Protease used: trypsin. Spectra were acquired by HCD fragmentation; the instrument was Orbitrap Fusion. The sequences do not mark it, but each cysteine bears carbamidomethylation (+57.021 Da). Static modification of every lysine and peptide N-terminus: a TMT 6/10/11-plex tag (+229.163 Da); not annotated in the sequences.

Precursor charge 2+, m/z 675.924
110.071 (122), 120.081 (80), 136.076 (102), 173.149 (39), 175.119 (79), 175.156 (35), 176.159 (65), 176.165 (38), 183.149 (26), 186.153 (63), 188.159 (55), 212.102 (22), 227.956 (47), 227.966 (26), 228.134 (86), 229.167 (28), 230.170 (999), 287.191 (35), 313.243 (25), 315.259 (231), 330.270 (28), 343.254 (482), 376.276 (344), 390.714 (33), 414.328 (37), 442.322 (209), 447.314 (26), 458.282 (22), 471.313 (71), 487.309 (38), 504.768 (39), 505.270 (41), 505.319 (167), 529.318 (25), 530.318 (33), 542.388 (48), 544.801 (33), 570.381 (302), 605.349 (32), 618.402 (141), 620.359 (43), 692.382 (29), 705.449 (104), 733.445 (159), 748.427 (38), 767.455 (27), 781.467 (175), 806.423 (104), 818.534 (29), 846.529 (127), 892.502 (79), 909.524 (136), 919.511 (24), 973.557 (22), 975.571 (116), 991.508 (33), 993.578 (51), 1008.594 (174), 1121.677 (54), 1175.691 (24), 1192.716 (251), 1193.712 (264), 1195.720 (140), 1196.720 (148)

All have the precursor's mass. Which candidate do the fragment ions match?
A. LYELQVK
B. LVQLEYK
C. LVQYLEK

C, sequence LVQYLEK. Totals of matched b and y ions: 4 for A, 8 for B and 12 for C.

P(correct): 99%
Annotation:
376.28 y1
505.32 y2
618.40 y3
781.47 y4
909.52 y5
1008.59 y6
343.25 b1
442.32 b2
570.38 b3
733.45 b4
846.53 b5
975.57 b6
487.31 y2-H2O
892.50 y5-NH3
315.26 a1
414.33 a2
542.39 a3
705.45 a4
818.53 a5
228.13 VQ internal
136.08 imm. Y
230.17 tag ion